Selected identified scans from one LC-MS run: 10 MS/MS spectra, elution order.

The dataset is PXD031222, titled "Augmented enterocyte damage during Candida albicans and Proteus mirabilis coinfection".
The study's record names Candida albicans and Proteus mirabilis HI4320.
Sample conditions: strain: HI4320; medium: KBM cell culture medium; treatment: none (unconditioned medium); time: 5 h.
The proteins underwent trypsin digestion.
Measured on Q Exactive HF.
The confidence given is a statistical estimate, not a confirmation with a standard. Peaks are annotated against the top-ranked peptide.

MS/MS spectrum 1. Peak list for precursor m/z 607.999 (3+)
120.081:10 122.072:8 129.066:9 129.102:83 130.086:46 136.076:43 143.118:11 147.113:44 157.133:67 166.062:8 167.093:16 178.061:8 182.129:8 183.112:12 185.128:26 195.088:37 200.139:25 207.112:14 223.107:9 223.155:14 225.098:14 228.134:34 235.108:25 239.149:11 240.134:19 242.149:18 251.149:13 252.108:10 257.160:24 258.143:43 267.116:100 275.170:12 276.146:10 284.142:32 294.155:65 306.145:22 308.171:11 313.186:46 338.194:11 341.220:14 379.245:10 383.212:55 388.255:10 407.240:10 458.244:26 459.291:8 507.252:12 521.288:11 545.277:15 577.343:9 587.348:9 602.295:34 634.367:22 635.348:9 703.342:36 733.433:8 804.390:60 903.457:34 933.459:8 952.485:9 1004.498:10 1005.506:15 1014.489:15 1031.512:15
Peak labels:
- y1, 147.113
- y2, 275.170
- y3, 388.255
- y4, 459.291
- y5, 587.348
- y8, 952.485
- y9²⁺, 545.277
- b3, 294.155
- b4, 407.240
- b5, 521.288
- b6, 634.367
- b7, 733.433
- y1-NH3, 130.086
- y2-H2O, 257.160
- y2-NH3, 258.143
- b3-H2O, 276.146
- a2, 129.102
- a4, 379.245
- GHL internal, 308.171
- QAL internal, 313.186
- LNL internal, 341.220
Possible sequences:
- VGHLNLVHNNHQALQK: 99%
PTMs: none
Elemental formula: C79H128N28O22
Backbone bonds with an ion: 11 of 15

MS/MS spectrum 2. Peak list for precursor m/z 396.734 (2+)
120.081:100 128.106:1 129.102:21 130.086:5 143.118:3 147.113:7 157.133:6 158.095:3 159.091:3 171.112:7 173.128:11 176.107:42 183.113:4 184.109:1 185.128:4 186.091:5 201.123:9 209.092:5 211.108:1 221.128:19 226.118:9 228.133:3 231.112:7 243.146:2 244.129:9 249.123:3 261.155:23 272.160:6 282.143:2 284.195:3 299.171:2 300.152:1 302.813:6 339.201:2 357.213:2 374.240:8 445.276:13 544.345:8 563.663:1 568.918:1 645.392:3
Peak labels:
- y1, 147.113
- y2, 261.155
- y3, 374.240
- y4, 445.276
- y5, 544.345
- y6, 645.392
- b2, 249.123
- y1-H2O, 129.102
- y1-NH3, 130.086
- y2-H2O, 243.146
- y2-NH3, 244.129
- y3-NH3, 357.213
- b2-H2O, 231.112
- a2, 221.128
- VA-CO internal, 143.118
- AL-CO internal, 157.133
- VA internal, 171.112
- TV-CO internal, 173.128
- TV-H2O internal, 183.113
- AL internal, 185.128
- TV internal, 201.123
- LN internal, 228.133
- TVA internal, 272.160
- VAL internal, 284.195
- ALN internal, 299.171
- immonium F, 120.081
Possible sequences:
- FTVALNK: 99%
PTMs: none
Elemental formula: C37H61N9O10
Backbone bonds with an ion: 6 of 6

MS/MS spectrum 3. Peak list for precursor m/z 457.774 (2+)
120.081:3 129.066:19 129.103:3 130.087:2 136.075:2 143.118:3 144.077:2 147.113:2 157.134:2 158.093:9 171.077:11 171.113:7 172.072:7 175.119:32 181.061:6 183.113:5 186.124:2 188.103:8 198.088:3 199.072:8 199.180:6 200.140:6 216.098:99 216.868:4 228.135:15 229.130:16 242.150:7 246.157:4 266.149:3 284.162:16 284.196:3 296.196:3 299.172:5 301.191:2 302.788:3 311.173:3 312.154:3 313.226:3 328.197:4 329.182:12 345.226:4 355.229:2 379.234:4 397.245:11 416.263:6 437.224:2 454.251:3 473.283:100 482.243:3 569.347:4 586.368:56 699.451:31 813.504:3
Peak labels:
- y1, 175.119
- y2, 246.157
- y3, 345.226
- y4, 416.263
- y5, 473.283
- y6, 586.368
- y7, 699.451
- b2, 216.098
- b3, 329.182
- y1-NH3, 158.093
- y2-NH3, 229.130
- y3-NH3, 328.197
- y6-NH3, 569.347
- b2-H2O, 198.088
- b2-NH3, 199.072
- b3-H2O, 311.173
- b3-NH3, 312.154
- a2, 188.103
- a3, 301.191
- GA internal, 129.066
- IG-CO internal, 143.118
- IG internal, 171.113
- NL-CO internal, 200.140
- NL internal, 228.135
- IGA internal, 242.150
- LIG internal, 284.196
- GAVA internal, 299.172
Possible sequences:
- TNLIGAVAR: 99%
PTMs: none
Elemental formula: C39H71N13O12
Backbone bonds with an ion: 7 of 8

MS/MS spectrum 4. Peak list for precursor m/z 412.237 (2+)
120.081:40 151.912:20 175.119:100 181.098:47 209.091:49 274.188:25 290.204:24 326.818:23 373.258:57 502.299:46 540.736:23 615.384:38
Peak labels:
- y1, 175.119
- y2, 274.188
- y3, 373.258
- y4, 502.299
- y5, 615.384
- b2, 209.091
- a2, 181.098
Possible sequences:
- [Gln->pyro-Glu]-QPLEVVR: 99%
PTMs: cyclisation to pyroglutamate on the N-terminus
Elemental formula: C37H62N10O11
Backbone bonds with an ion: 5 of 6

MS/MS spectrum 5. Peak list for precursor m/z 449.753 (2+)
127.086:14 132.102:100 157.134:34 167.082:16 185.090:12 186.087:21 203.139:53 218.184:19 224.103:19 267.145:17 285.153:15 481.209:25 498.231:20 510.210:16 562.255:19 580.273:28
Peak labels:
- y1, 132.102
- y2, 203.139
- b6, 498.231
- b3-H2O, 224.103
- b6-NH3, 481.209
- b7-NH3, 580.273
- a2, 127.086
- PS-H2O internal, 167.082
- PS internal, 185.090
- AN internal, 186.087
Possible sequences:
- GPSAANVVAI: 90%
PTMs: none
Elemental formula: C39H67N11O13
Backbone bonds with an ion: 3 of 9

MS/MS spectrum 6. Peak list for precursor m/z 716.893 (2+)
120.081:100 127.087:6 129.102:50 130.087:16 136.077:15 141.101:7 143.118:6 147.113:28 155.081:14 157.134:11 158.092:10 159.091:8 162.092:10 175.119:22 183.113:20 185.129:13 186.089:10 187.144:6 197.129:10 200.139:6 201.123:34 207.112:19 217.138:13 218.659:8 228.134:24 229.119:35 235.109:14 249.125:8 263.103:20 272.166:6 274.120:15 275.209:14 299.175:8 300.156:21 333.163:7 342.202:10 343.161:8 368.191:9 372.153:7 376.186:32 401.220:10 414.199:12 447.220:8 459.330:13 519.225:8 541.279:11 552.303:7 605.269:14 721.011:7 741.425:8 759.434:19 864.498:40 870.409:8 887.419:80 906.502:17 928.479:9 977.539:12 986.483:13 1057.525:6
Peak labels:
- y1, 147.113
- y2, 275.209
- y4, 459.330
- y7, 759.434
- y8, 906.502
- y9, 977.539
- b2, 229.119
- b3, 342.202
- y1-H2O, 129.102
- y1-NH3, 130.087
- y7-H2O, 741.425
- a2, 201.123
- DAL internal, 300.156
- DLN internal, 343.161
- NADA internal, 372.153
- DLNA internal, 414.199
- immonium F, 120.081
Possible sequences:
- LDLNAFNADALKK: 99%
PTMs: none
Elemental formula: C64H105N17O20
Backbone bonds with an ion: 8 of 12

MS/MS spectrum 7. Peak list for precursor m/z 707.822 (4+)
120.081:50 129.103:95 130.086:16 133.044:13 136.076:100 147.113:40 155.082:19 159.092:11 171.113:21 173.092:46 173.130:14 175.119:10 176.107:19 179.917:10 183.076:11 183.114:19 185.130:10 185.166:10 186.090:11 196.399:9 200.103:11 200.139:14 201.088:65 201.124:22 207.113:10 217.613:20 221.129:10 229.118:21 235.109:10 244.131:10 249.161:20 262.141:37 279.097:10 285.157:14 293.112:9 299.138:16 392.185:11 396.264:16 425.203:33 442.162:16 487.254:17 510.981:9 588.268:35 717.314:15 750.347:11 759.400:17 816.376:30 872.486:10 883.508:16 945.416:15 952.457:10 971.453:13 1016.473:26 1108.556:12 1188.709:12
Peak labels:
- y1, 147.113
- y2, 262.141
- y3, 425.203
- y4, 588.268
- y5, 717.314
- y6, 816.376
- y7, 945.416
- y8, 1016.473
- b10, 1108.556
- y1-H2O, 129.103
- y1-NH3, 130.086
- y2-H2O, 244.131
- b7-NH3, 759.400
- VEY internal, 392.185
- AKPV internal, 396.264
- YYD internal, 442.162
- immonium C(cam), 133.044
- immonium Y, 136.076
- immonium W, 159.092
Possible sequences:
- GAKPVHWC[Carbamidomethyl]TAC[Carbamidomethyl]GSSLAEAEVEYYDK: 90%
PTMs: carbamidomethylation on C8 and carbamidomethylation on C11
Elemental formula: C123H182N32O41S2
Backbone bonds with an ion: 9 of 24

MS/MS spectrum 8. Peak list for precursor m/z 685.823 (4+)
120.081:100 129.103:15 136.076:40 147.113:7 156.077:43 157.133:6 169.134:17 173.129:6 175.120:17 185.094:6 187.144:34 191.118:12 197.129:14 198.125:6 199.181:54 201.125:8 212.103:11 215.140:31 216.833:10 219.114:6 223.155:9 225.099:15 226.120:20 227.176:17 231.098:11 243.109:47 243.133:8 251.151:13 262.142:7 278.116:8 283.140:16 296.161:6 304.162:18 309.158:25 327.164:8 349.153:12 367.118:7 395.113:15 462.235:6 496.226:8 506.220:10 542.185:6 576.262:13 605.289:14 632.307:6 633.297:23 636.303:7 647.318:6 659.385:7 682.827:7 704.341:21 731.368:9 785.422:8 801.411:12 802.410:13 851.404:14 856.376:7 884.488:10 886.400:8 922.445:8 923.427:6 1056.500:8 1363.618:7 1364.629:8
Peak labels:
- y1, 156.077
- y2, 243.109
- y5, 633.297
- y6, 704.341
- y7, 851.404
- y8, 922.445
- b2, 227.176
- y2-H2O, 225.099
- a2, 199.181
- LS-CO internal, 173.129
- AF-CO internal, 191.118
- PQ-CO internal, 198.125
- LS internal, 201.125
- IE-CO internal, 215.140
- AF internal, 219.114
- PQ internal, 226.120
- TE internal, 231.098
- IE internal, 243.133
- NY internal, 278.116
- PQT-H2O internal, 309.158
- PQT internal, 327.164
- ANY internal, 349.153
- ANYL internal, 462.235
- immonium F, 120.081
- immonium Y, 136.076
Possible sequences:
- IIEQGDNHHFTAPQTEAFANYLSH: 90%
PTMs: none
Elemental formula: C122H174N34O39
Backbone bonds with an ion: 7 of 23

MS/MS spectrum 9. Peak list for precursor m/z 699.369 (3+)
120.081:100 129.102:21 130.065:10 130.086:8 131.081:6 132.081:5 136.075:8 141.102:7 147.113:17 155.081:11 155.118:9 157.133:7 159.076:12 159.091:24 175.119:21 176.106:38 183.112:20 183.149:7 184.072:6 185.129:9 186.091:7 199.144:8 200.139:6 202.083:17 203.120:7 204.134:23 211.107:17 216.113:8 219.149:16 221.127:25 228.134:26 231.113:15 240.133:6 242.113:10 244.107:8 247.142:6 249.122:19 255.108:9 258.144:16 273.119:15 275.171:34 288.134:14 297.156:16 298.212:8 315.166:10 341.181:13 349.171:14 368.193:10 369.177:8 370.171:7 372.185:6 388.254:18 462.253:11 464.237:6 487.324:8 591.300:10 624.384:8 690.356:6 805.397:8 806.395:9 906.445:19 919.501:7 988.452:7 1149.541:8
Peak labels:
- y1, 147.113
- y2, 204.134
- y3, 275.171
- y4, 388.254
- y5, 487.324
- y6, 624.384
- b2, 228.134
- b3, 315.166
- b16²⁺, 805.397
- y1-H2O, 129.102
- y1-NH3, 130.086
- y3-NH3, 258.144
- b2-NH3, 211.107
- b3-H2O, 297.156
- b4-H2O, 368.193
- b4-NH3, 369.177
- a2, 200.139
- PGS internal, 242.113
- NSA-H2O internal, 255.108
- NSA internal, 273.119
- PGSQ internal, 370.171
- NSAV internal, 372.185
- immonium F, 120.081
Possible sequences:
- LNSAVFPGSQGGPLM[Oxidation]HVIAGK: 90%
PTMs: oxidation on M15
Elemental formula: C93H150N26O27S
Backbone bonds with an ion: 8 of 20

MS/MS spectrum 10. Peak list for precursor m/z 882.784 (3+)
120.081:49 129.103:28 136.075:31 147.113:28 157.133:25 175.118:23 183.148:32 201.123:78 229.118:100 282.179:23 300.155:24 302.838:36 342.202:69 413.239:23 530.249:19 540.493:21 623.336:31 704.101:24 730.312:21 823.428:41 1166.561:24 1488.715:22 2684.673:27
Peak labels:
- y1, 147.113
- y5, 623.336
- y7, 823.428
- y10, 1166.561
- b2, 229.118
- b3, 342.202
- b4, 413.239
- y1-H2O, 129.103
- a2, 201.123
- PIA internal, 282.179
- TTP internal, 300.155
- immonium F, 120.081
Possible sequences:
- DLLALNDTTPIAIEDVEAESELFK: 90%
PTMs: none
Elemental formula: C117H188N26O43
Backbone bonds with an ion: 7 of 23